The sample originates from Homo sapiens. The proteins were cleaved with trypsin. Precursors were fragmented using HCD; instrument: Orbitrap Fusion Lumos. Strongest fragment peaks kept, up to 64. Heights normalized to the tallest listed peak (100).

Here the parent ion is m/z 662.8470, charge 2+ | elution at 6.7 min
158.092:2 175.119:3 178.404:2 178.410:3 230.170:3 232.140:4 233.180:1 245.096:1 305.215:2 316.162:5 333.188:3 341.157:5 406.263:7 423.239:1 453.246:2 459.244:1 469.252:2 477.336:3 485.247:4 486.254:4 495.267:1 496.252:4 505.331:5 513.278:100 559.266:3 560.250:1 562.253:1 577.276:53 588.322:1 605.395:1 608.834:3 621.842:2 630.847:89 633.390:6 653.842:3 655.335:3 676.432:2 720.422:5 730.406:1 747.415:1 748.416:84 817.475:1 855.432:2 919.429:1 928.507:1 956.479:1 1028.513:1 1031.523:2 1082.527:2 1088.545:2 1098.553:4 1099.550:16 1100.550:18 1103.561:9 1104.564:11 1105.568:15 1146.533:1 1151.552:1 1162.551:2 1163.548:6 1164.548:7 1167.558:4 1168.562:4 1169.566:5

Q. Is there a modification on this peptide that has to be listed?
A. Yes, list a TMTpro tag on the N-terminus and oxidation on M6.

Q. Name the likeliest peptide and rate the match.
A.
  (tmtpro)-TVQDPM(ox)TGR 99%

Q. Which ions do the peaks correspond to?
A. 158.092: y1-17 | 175.119: y1 | 232.140: y2 | 305.215: intact tag | 316.162: y3-17 | 333.188: y3 | 406.263: b1 | 477.336: a2 | 505.331: b2 | 513.278: y5-64 | 559.266: y5-18 | 560.250: y5-17 | 577.276: y5 | 605.395: a3 | 630.847: precursor-64(2+) | 633.390: b3 | 653.842: precursor-18(2+) | 720.422: a4 | 730.406: b4-18 | 748.416: b4 | 855.432: y8-64 | 919.429: y8 | 928.507: b6-64

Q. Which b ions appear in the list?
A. b1, b2, b3 and b4.

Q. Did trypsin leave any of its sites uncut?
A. Zero.

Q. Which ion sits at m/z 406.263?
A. Identity of m/z 406.263: b1 - the first residue (T), charge 1+.